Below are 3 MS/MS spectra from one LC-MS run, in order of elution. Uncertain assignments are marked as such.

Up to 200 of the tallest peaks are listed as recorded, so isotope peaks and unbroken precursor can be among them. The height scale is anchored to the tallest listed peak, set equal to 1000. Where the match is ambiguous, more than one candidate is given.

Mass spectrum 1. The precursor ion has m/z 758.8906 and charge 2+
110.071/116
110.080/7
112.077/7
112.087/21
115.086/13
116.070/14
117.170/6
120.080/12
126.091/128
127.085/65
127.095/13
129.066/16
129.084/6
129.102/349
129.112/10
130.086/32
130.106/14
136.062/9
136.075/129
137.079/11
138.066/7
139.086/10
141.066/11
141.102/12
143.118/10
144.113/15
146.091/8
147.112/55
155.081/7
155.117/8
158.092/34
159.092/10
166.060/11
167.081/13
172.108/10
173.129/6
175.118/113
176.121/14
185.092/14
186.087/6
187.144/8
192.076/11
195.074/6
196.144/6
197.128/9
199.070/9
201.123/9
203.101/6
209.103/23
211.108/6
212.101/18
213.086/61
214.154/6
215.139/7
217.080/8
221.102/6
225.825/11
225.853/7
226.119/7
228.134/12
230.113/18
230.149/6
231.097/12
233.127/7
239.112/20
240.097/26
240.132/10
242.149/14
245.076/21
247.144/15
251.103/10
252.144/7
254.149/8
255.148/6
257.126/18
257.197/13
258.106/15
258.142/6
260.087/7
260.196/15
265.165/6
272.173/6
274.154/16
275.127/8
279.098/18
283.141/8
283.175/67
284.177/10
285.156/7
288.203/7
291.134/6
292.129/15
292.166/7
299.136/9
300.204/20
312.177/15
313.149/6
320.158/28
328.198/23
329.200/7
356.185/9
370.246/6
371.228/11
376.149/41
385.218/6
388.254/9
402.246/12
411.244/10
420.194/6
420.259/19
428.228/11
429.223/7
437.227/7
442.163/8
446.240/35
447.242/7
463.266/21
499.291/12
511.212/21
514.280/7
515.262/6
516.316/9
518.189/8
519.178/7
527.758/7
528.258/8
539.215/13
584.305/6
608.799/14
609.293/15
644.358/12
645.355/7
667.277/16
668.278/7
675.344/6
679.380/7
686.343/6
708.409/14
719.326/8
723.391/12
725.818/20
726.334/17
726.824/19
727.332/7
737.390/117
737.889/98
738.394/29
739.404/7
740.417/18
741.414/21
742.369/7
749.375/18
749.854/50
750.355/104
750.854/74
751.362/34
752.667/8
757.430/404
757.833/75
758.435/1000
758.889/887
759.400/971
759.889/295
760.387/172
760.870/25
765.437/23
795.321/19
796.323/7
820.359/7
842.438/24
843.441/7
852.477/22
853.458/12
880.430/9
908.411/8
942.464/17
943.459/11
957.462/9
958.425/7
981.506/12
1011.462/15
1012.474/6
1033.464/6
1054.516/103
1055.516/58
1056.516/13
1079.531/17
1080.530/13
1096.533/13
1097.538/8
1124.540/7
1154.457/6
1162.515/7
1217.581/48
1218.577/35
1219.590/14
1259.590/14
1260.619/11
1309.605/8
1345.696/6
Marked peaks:
y1 +K 147.112
y2 +I 260.196
y3 +Q 388.254
y4 +Q 516.316
y5 +Y 679.380
y6 +Y 842.438
y7 +D 957.462
y8 +P 1054.516
y8++ 527.758
y9 +Y 1217.581
y9++ 609.293
b2 +K[Carbamyl]K 300.204
b3 +Y 463.266
b5 +PD 675.344
y1-H2O 129.102
y1-NH3 130.086
y3-H2O 370.246
y3-NH3 371.228
y4-NH3 499.291
b2-NH3 283.175
b3-NH3 446.240
a1 144.113
prec++ 758.889
int(YPD) 376.149
int(DYY) 442.163
int(YPDY) 539.215
imm Y 136.075
y1-H2O isotope 130.106
imm Y isotope 137.079
b2-NH3 isotope 284.177
b3-NH3 isotope 447.242
y8++ isotope 528.258
y6 isotope 843.441
y8 isotope 1055.516
y8 2nd isotope 1056.516
y9 isotope 1218.577
y9 2nd isotope 1219.590
Candidates:
1. K[Carbamyl]KYPDYYQQIK 0.70
2. KK[Carbamyl]YPDYYQQIK 0.15
3. anything else 0.15
The peaks do not settle the modification site.

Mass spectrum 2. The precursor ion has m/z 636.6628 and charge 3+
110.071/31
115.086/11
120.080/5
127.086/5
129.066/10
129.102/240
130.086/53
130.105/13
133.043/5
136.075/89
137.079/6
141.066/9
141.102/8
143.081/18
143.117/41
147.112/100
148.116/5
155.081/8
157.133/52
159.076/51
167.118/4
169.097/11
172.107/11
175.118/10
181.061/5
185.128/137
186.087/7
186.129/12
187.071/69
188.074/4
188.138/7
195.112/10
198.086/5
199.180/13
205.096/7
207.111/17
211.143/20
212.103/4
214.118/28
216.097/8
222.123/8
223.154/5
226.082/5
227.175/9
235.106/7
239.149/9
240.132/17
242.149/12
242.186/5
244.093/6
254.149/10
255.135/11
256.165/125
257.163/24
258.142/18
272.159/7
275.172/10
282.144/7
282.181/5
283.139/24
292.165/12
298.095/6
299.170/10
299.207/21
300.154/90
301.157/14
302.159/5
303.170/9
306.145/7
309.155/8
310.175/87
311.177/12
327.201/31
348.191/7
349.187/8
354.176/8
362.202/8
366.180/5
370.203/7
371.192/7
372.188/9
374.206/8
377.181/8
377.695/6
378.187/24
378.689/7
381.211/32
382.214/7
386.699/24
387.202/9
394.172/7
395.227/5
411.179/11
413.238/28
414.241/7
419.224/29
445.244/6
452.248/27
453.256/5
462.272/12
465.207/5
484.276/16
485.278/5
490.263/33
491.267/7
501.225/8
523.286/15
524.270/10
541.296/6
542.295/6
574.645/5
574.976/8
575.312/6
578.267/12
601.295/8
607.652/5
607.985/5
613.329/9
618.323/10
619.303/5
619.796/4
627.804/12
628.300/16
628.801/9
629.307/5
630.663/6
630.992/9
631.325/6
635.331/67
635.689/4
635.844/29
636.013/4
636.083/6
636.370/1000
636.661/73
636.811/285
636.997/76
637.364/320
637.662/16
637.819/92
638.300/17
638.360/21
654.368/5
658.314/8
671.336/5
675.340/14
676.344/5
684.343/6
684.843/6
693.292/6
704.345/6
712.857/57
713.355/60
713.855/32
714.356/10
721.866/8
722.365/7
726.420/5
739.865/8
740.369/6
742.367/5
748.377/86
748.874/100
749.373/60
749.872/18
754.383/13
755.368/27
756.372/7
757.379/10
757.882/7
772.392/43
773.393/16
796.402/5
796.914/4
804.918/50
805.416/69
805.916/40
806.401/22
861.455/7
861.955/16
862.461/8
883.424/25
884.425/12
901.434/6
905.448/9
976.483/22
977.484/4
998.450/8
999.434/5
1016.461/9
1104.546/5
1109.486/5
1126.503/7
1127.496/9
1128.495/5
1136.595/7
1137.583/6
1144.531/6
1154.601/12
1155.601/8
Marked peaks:
y1 +K 147.112
y2 +Q 275.172
y3 +S 362.202
y4 +G 419.224
y5 +A 490.263
y6 +Q 618.323
y7 +G 675.340
y8 +P 772.392
y8++ 386.699
y9 +E 901.434
y10 +D[Dehydrated] 998.450
y11 +Q 1126.503
y12++ +K 627.804
y13++ +L 684.343
y14++ +G 712.857
y15++ +A 748.377
y16++ +L 804.918
y17++ +L 861.455
y17+++ 574.645
b2 +DA 187.071
b3 +L 300.154
b4 +L 413.238
b5 +A 484.276
b6 +G 541.296
b11 1136.595
y1-H2O 129.102
y1-NH3 130.086
y2-NH3 258.142
y6-NH3 601.295
y7-NH3 658.314
y8-H2O 754.383
y8-NH3 755.368
y8-H2O++ 377.695
y8-NH3++ 378.187
y9-H2O 883.424
y11-NH3 1109.486
y14-NH3++ 704.345
y15-NH3++ 739.865
y16-NH3++ 796.402
b3-H2O 282.144
b4-H2O 395.227
b6-H2O 523.286
a2 159.076
a3 272.159
prec-H2O+++ 630.663
prec-NH3+++ 630.992
prec+++ 636.661
int(AGS-H2O) 198.086
int(AGS) 216.097
int(LAG) 242.149
int(PGQ) 283.139
int(GLK) 299.207
int(KQD[Dehydrated]) 354.176
y1-H2O isotope 130.105
y1 isotope 148.116
b2 isotope 188.074
b3 isotope 301.157
b3 2nd isotope 302.159
y8-NH3++ isotope 378.689
y8++ isotope 387.202
b4 isotope 414.241
b5 isotope 485.278
y5 isotope 491.267
y17+++ isotope 574.976
y17+++ 2nd isotope 575.312
y12++ isotope 628.300
y12++ 2nd isotope 628.801
y12++ 3rd isotope 629.307
prec-NH3+++ isotope 631.325
prec+++ isotope 636.997
y7 isotope 676.344
y13++ isotope 684.843
y14++ isotope 713.355
y14++ 2nd isotope 713.855
y14++ 3rd isotope 714.356
y15-NH3++ isotope 740.369
y15++ isotope 748.874
y15++ 2nd isotope 749.373
y15++ 3rd isotope 749.872
y8-NH3 isotope 756.372
y8 isotope 773.393
y16++ isotope 805.416
y16++ 2nd isotope 805.916
y9-H2O isotope 884.425
Candidates:
1. DALLAGLKQD[Dehydrated]EPGQAGSQK 0.50
2. DALLAGLKQDE[Dehydrated]PGQAGSQK 0.35
3. anything else 0.15
The peaks do not settle the modification site.

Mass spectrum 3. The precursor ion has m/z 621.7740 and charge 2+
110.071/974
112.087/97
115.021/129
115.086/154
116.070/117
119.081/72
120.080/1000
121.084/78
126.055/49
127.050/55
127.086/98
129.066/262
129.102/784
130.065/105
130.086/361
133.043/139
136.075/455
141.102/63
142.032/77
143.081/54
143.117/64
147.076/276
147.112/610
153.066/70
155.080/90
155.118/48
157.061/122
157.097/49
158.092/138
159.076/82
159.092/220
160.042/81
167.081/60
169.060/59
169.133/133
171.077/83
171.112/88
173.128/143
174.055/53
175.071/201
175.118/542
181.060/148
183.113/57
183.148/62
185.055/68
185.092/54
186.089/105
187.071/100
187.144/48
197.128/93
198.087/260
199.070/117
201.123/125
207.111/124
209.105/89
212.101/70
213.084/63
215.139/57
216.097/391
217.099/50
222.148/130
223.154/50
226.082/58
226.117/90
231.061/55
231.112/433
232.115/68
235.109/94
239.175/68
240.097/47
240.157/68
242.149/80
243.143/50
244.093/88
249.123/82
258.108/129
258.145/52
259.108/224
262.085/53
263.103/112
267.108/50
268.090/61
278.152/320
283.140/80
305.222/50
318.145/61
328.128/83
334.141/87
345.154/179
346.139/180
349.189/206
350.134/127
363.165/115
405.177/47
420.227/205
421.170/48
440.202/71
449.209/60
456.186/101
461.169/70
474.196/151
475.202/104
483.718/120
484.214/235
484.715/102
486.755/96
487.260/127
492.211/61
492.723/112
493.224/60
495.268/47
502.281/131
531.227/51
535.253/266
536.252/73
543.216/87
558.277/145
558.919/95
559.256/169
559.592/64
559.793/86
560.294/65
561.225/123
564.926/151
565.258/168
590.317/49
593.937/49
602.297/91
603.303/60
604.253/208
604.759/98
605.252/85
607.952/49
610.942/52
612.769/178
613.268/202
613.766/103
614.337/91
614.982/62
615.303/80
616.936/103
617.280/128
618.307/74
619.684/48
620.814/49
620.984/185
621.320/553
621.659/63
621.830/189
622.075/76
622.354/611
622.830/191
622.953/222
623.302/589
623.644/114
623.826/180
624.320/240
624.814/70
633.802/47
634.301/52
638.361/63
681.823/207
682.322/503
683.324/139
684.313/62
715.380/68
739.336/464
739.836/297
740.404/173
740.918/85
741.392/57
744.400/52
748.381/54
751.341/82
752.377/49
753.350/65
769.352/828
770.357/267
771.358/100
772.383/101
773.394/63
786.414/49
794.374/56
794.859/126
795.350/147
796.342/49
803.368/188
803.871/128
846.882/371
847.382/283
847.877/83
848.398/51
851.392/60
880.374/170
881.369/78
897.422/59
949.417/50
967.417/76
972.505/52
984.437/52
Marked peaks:
y1 +K 147.112
y2 +M 278.152
y3 +A 349.189
y4 +A 420.227
y5 +D 535.253
y6 +F 682.322
y7 +S 769.352
y8++ +Q 449.209
y9 +S 984.437
y9++ 492.723
b2 +[Glu->pyro-Glu]-EF 259.108
b3 +S 346.139
b4 +Q 474.196
b5 +S 561.225
y1-H2O 129.102
y1-NH3 130.086
y7-H2O 751.341
y8-H2O++ 440.202
y9-NH3 967.417
y9-H2O++ 483.718
y9-NH3++ 484.214
b3-H2O 328.128
b4-H2O 456.186
b5-H2O 543.216
a2 231.112
a3 318.145
prec-H2O++ 612.769
int(DAA) 258.108
int(FDA) 334.141
int(FSQ-H2O) 345.154
int(SFD) 350.134
int(FSQ) 363.165
int(FDAA) 405.177
int(SFDA) 421.170
imm F 120.080
imm F isotope 121.084
a2 isotope 232.115
y9-NH3++ isotope 484.715
y9++ isotope 493.224
y5 isotope 536.252
prec-H2O++ isotope 613.268
prec-H2O++ 2nd isotope 613.766
y6 isotope 683.324
y7 isotope 770.357
y7 2nd isotope 771.358
Candidates:
1. [Glu->pyro-Glu]-EFSQSFDAAMK 0.75
2. anything else 0.25

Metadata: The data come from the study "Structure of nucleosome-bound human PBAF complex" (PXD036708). Sample: Homo sapiens. Sample details: strain: Expi293F; material: purified recombinant PBAF complex bound to acetylated nucleosome; treatment: DSS cross-linking with ADP-BeF3. Protein cleavage by trypsin. These are HCD spectra acquired on Q Exactive.